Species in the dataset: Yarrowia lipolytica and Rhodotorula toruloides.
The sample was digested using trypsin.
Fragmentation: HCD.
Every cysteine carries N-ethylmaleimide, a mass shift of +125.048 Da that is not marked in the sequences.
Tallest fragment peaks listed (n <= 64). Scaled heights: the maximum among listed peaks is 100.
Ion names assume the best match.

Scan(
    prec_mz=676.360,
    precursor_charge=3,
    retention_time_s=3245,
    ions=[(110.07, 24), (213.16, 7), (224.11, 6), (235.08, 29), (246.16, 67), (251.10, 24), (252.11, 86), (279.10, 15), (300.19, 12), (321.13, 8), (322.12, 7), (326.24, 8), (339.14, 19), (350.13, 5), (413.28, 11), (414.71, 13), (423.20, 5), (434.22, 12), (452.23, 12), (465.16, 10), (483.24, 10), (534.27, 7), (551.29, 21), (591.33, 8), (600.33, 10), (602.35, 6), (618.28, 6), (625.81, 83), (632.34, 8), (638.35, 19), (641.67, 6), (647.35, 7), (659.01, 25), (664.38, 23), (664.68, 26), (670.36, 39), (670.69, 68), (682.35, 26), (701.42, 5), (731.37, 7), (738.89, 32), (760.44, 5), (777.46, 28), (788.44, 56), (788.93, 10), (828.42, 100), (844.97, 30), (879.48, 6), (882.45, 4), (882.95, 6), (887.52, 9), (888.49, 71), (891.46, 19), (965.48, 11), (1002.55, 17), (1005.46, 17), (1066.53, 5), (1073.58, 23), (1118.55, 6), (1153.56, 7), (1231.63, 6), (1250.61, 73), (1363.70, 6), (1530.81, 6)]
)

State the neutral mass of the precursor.
2026.058 Da, where the mass equals 3 times (m/z − 1.00728).

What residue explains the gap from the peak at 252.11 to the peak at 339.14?
Peak-to-peak difference 87.03; matches serine (S), residue mass 87.03.

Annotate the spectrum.
immonium H 110.07
internal LV 213.16
a2 224.11
b2-NH3 235.08
y2 246.16
b2 252.11
internal SLV 300.19
b3-H2O 321.13
b3-NH3 322.12
internal LVL 326.24
b3 339.14
internal SLVL 413.28
y7²⁺ 414.71
internal PSTH 423.20
b4-H2O 434.22
b4 452.23
y8²⁺ 483.24
b5-NH3 534.27
b5 551.29
b11-H2O²⁺ 591.33
b11²⁺ 600.33
y5 618.28
y11²⁺ 625.81
y17³⁺ 638.35
b6-NH3 647.35
b6 664.38
precursor-H2O³⁺ 670.36
precursor-NH3³⁺ 670.69
y12²⁺ 682.35
y6 731.37
y13²⁺ 738.89
b7-NH3 760.44
b7 777.46
y7 828.42
y15²⁺ 844.97
y16-H2O²⁺ 879.48
b16-H2O²⁺ 882.45
b16-NH3²⁺ 882.95
y16²⁺ 888.49
b16²⁺ 891.46
y8 965.48
y9 1066.53
y10 1153.56
y11 1250.61
y12 1363.70

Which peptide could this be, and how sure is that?
1. NHSLVLLPSTHPLQEDAR (confidence 99%)
Likely interfering peptide: DYADVSVAVSTPK [z=2] - b2 279.10, b3 350.13, b4 465.16, y6 602.35, y7 701.42, y9 887.52, y10 1002.55, y11 1073.58